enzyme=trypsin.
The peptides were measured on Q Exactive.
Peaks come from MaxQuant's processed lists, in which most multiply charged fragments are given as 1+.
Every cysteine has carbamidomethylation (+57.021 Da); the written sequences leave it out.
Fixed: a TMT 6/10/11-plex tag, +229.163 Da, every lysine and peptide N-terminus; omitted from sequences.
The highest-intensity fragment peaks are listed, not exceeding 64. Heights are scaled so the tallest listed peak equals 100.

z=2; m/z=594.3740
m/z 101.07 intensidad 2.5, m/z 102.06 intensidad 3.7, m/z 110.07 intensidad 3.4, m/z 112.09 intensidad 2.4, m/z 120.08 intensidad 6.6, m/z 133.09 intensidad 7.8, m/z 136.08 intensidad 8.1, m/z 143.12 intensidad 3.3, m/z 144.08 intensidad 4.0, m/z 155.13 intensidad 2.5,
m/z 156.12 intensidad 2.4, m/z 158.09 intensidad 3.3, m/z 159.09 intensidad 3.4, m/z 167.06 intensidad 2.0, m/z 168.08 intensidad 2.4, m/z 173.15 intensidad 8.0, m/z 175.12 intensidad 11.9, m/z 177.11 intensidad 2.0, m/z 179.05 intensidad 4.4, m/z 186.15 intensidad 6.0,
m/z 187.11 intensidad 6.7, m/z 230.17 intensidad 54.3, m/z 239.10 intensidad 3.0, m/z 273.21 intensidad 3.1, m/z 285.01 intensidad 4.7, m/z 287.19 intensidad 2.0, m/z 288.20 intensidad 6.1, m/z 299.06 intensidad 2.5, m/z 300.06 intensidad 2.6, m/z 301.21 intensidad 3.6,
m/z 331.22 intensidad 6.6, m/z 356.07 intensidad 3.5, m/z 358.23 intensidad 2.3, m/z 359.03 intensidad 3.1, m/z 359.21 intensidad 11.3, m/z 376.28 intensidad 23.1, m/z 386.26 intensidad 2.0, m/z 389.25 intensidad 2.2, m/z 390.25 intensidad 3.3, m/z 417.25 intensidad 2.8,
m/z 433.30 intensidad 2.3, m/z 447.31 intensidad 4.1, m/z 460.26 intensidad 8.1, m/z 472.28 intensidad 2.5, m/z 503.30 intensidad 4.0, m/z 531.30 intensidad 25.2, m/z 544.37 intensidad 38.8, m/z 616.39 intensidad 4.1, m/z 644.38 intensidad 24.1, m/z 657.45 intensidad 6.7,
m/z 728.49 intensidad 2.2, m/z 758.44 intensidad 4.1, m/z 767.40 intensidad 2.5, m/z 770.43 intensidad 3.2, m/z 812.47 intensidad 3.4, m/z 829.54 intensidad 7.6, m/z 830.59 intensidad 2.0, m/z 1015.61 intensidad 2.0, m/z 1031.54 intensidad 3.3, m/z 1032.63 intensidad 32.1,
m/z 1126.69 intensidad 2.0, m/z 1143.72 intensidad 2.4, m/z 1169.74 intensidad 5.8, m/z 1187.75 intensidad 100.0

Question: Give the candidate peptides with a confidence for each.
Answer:
* ETALPAK 99%

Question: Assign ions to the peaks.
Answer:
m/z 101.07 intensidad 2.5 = ?, m/z 102.06 intensidad 3.7 = imm E, m/z 110.07 intensidad 3.4 = ?, m/z 112.09 intensidad 2.4 = ?, m/z 120.08 intensidad 6.6 = ?, m/z 133.09 intensidad 7.8 = ?, m/z 136.08 intensidad 8.1 = ?, m/z 143.12 intensidad 3.3 = ?, m/z 144.08 intensidad 4.0 = ?, m/z 155.13 intensidad 2.5 = ?,
m/z 156.12 intensidad 2.4 = ?, m/z 158.09 intensidad 3.3 = ?, m/z 159.09 intensidad 3.4 = ?, m/z 167.06 intensidad 2.0 = ?, m/z 168.08 intensidad 2.4 = ?, m/z 173.15 intensidad 8.0 = ?, m/z 175.12 intensidad 11.9 = ?, m/z 177.11 intensidad 2.0 = ?, m/z 179.05 intensidad 4.4 = ?, m/z 186.15 intensidad 6.0 = ?,
m/z 187.11 intensidad 6.7 = ?, m/z 230.17 intensidad 54.3 = tag ion, m/z 239.10 intensidad 3.0 = ?, m/z 273.21 intensidad 3.1 = ?, m/z 285.01 intensidad 4.7 = ?, m/z 287.19 intensidad 2.0 = ?, m/z 288.20 intensidad 6.1 = ?, m/z 299.06 intensidad 2.5 = ?, m/z 300.06 intensidad 2.6 = ?, m/z 301.21 intensidad 3.6 = ?,
m/z 331.22 intensidad 6.6 = a1, m/z 356.07 intensidad 3.5 = ?, m/z 358.23 intensidad 2.3 = ?, m/z 359.03 intensidad 3.1 = ?, m/z 359.21 intensidad 11.3 = b1, m/z 376.28 intensidad 23.1 = y1, m/z 386.26 intensidad 2.0 = ?, m/z 389.25 intensidad 2.2 = ?, m/z 390.25 intensidad 3.3 = ?, m/z 417.25 intensidad 2.8 = ?,
m/z 433.30 intensidad 2.3 = ?, m/z 447.31 intensidad 4.1 = y2, m/z 460.26 intensidad 8.1 = b2, m/z 472.28 intensidad 2.5 = ?, m/z 503.30 intensidad 4.0 = a3, m/z 531.30 intensidad 25.2 = b3, m/z 544.37 intensidad 38.8 = y3, m/z 616.39 intensidad 4.1 = a4, m/z 644.38 intensidad 24.1 = b4, m/z 657.45 intensidad 6.7 = y4,
m/z 728.49 intensidad 2.2 = y5, m/z 758.44 intensidad 4.1 = ?, m/z 767.40 intensidad 2.5 = ?, m/z 770.43 intensidad 3.2 = ?, m/z 812.47 intensidad 3.4 = b6, m/z 829.54 intensidad 7.6 = y6, m/z 830.59 intensidad 2.0 = ?, m/z 1015.61 intensidad 2.0 = ?, m/z 1031.54 intensidad 3.3 = ?, m/z 1032.63 intensidad 32.1 = ?,
m/z 1126.69 intensidad 2.0 = ?, m/z 1143.72 intensidad 2.4 = ?, m/z 1169.74 intensidad 5.8 = ?, m/z 1187.75 intensidad 100.0 = precursor

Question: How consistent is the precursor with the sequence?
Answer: The error is +0.6 ppm relative to the theoretical m/z of 594.3736.

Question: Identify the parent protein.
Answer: Threonine synthase (thrC, Q0K9F9), residues 426 to 432.

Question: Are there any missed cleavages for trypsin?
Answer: Missed cleavages: none.